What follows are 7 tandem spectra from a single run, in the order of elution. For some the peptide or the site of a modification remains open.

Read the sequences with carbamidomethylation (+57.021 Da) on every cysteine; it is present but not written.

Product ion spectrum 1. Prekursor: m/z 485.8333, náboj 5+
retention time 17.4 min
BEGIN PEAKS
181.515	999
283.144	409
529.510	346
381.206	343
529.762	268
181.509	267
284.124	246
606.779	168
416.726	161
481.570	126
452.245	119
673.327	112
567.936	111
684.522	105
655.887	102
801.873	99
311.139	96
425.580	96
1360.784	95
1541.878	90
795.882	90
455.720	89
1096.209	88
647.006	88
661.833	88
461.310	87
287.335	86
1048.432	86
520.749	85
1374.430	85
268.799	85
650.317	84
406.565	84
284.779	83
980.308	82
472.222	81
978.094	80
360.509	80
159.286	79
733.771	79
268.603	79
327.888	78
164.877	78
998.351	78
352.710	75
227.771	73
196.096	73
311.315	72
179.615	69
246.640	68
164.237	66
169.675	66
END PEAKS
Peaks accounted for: a2 = 283.144 | PAD internal = 284.124 | b2 = 311.139 | y6(2+) = 381.206 | y7(2+) = 416.726 | y8(2+) = 452.245 | y12(2+) = 661.833 | y18(3+) = 673.327 | y14(2+) = 795.882
Proposed sequence: YFPADIQMHSFANAASSHFKR
Match confidence: 90%
PTMs: none
Theoretical neutral mass: 2424.1433 Da
Mass error: -5.4 ppm
Protein match: Calponin-homology (CH) domain-containing protein (CHLRE_10g418150v5, A0A2K3D8Z6)
Location: 81-101
Precursor neutral mass: 2424.130 Da

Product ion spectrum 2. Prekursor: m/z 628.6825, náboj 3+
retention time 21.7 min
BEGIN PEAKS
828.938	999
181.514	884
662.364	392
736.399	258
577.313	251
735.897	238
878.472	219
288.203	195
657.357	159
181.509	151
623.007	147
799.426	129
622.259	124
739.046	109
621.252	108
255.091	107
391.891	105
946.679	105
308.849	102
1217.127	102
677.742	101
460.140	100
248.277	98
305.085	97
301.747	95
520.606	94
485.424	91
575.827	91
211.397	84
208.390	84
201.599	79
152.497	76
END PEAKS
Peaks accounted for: y2 = 288.203 | y10(2+) = 577.313 | parent-17(3+) = 623.007 | y12(2+) = 662.364 | y13(2+) = 735.897 | y13(2+)+i = 736.399 | y14(2+) = 828.938 | y15(2+) = 878.472
Proposed sequence: KVWFGLPAMPSRPELR
Match confidence: 90%
PTMs: none
Theoretical neutral mass: 1883.0240 Da
Mass error: +0.9 ppm
Protein match: Flagellar associated protein (CHLRE_14g614850v5, A0A2K3CXH6)
Location: 1353-1368
Precursor neutral mass: 1883.026 Da

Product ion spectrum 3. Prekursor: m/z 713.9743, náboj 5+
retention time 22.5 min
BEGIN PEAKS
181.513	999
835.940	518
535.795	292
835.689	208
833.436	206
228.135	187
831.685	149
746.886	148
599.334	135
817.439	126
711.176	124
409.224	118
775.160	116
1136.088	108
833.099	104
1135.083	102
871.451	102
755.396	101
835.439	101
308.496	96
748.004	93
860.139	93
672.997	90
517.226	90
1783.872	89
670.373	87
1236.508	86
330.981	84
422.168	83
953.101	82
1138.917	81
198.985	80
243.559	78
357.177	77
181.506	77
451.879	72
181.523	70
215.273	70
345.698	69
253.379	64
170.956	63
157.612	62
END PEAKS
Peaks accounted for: b2 = 228.135 | b3 = 357.177 | y7(2+) = 409.224 | y10(2+) = 535.795 | y5 = 599.334 | y6 = 670.373 | y7 = 817.439 | y24(3+) = 871.451
Proposed sequence: VQELLDQKHNVVILANHQTEADPGVFAHMLAK
Match confidence: 60%
Precursor neutral mass: 3564.835 Da

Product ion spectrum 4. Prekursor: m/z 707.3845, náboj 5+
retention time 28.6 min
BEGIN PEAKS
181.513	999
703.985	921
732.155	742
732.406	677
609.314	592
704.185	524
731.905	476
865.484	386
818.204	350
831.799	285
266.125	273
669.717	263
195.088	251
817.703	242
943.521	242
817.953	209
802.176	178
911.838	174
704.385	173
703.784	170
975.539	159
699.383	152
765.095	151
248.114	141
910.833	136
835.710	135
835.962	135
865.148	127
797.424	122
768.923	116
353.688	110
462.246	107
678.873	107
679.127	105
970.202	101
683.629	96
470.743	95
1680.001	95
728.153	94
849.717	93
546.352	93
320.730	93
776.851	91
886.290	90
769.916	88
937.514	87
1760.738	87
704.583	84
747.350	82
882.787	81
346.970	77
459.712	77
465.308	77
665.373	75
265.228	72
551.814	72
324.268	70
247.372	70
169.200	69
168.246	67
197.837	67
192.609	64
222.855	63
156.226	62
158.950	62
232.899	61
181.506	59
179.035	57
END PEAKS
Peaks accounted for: b2 = 195.088 | b3-18 = 248.114 | b3 = 266.125 | b7(2+) = 353.688 | b5 = 462.246 | b9(2+) = 470.743 | b6 = 609.314 | y19(3+) = 669.717 | parent-18(5+) = 703.784 | parent-17(5+) = 703.985 | parent-17(5+)+i = 704.185 | parent-17(5+)+2i = 704.385 | parent-17(5+)+3i = 704.583 | y25(3+) = 865.148 | y25(3+)+i = 865.484 | y26(3+) = 910.833 | y28(3+) = 975.539
Proposed sequence: HGAPVFPPHTTVLGDIERPGGRQEVLAVAAELAK
Match confidence: 60%
Precursor neutral mass: 3531.886 Da

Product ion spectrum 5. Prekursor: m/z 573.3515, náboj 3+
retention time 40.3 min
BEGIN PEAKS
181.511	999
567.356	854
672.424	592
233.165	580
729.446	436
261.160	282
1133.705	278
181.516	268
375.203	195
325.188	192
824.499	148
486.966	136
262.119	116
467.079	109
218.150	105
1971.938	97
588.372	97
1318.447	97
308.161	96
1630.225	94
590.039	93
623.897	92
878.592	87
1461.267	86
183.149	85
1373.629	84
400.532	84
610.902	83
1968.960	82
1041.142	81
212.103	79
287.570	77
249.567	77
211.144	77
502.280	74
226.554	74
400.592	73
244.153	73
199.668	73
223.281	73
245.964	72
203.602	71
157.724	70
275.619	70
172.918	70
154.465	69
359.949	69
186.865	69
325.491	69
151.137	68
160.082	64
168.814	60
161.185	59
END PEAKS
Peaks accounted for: PL-28 internal = 183.149 | PL internal = 211.144 | NP internal = 212.103 | y2 = 218.150 | a2 = 233.165 | b2 = 261.160 | FN internal = 262.119 | NPL internal = 325.188 | b3 = 375.203 | y11(2+) = 567.356 | y6 = 588.372 | y12(2+) = 623.897 | y13(2+) = 672.424 | y14(2+) = 729.446 | y8 = 824.499 | y11 = 1133.705
Proposed sequence: LFNPLPVLHVTGVLAK
Match confidence: 90%
PTMs: none
Theoretical neutral mass: 1717.0291 Da
Mass error: +2.1 ppm
Protein match: AAA+ ATPase domain-containing protein (CHLRE_11g476050v5, A0A2K3D8D3)
Location: 2935-2950
Precursor neutral mass: 1717.033 Da

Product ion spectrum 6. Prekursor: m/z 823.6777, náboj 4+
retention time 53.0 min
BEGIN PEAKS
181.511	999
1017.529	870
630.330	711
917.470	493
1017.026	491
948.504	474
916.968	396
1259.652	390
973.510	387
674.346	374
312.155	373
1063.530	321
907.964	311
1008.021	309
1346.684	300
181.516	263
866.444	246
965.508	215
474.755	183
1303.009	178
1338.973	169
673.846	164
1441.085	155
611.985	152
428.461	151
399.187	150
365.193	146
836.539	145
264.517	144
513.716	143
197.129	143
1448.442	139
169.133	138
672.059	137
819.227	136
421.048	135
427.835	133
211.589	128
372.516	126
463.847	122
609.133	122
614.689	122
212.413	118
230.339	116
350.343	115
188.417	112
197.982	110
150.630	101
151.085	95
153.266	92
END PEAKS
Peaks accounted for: PV-28 internal = 169.133 | PV internal = 197.129 | PVD internal = 312.155 | b3 = 365.193 | SPVD internal = 399.187 | y8(2+) = 474.755 | y11(2+) = 630.330 | y12(2+) = 673.846 | b15(2+) = 866.444 | b16-18(2+) = 907.964 | b16(2+) = 916.968 | b16(2+)+i = 917.470 | y8 = 948.504 | b17(2+) = 973.510 | y18(2+) = 1008.021 | b18(2+) = 1017.026 | b18(2+)+i = 1017.529 | y9 = 1063.530 | y11 = 1259.652 | y12 = 1346.684
Proposed sequence: INHLIDAGTWRPLDETLSPVDPLEFSDLK
Match confidence: 90%
PTMs: none
Theoretical neutral mass: 3290.6823 Da
Mass error: -0.2 ppm
Protein match: CoA carboxyltransferase N-terminal domain-containing protein (CHLRE_12g484000v5, A0A2K3D1L8)
Location: 106-134
Precursor neutral mass: 3290.682 Da

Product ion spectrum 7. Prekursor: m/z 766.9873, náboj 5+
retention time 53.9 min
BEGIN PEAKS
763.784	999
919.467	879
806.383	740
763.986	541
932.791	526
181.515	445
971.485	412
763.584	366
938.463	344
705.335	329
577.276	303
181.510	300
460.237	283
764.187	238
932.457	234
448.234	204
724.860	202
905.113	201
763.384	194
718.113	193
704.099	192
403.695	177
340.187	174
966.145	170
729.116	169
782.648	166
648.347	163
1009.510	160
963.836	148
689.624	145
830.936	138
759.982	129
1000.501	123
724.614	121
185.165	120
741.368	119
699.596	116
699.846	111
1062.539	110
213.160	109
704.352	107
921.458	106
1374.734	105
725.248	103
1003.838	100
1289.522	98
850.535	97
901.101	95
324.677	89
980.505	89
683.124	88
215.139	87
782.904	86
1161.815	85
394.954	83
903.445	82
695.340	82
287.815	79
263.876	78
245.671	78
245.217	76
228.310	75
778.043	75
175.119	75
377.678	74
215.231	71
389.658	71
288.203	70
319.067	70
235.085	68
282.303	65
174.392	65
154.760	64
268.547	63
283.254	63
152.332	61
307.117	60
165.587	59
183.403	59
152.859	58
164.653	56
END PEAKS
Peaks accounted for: y1 = 175.119 | y2 = 288.203 | b3 = 340.187 | y6(2+) = 403.695 | y3 = 448.234 | y7(2+) = 460.237 | y4 = 577.276 | y5 = 705.335 | parent-18(5+) = 763.384 | parent-17(5+) = 763.584 | parent-17(5+)+i = 763.784 | parent-17(5+)+2i = 763.986 | parent-17(5+)+3i = 764.187 | y6 = 806.383 | b14(2+) = 830.936 | y7 = 919.467 | b24(3+) = 938.463 | b25(3+) = 971.485 | b17(2+) = 980.505 | b9 = 1000.501
Proposed sequence: LPELFDVDAVIERYPTTYKESMNTVLTQECIR
Match confidence: 90%
PTMs: only the fixed ones
Theoretical neutral mass: 3829.8907 Da
Mass error: +2.5 ppm
Protein match: Uncharacterized protein (CHLRE_09g392282v5, A0A2K3DE97)
Location: 3888-3919
Precursor neutral mass: 3829.900 Da

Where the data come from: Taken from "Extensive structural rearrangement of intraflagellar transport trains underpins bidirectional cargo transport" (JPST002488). Species of origin: Chlamydomonas reinhardtii. Deciliated cilia cross-linked in situ with 1 mM DSSO, acetone precipitated, reduced, alkylated, digested with trypsin/LysC, C18 desalted, fractionated by Superdex 30 size exclusion chromatography; Orbitrap Eclipse LC-MS with FAIMS at several compensation voltages. Sample details: strain: CC-4422 (dhc1b-3, mt+); genotype: dhc1b-3 temperature-sensitive dynein-2 heavy chain mutant; material: cilia; treatment: 34 °C for 10 hours, in situ DSSO cross-linking; medium: Tris-acetate-phosphate (TAP); extract: DSSO cross-linked peptides, size exclusion chromatography fraction; fraction: SEC A3. Proteolysis: trypsin. Instrument | Orbitrap Eclipse.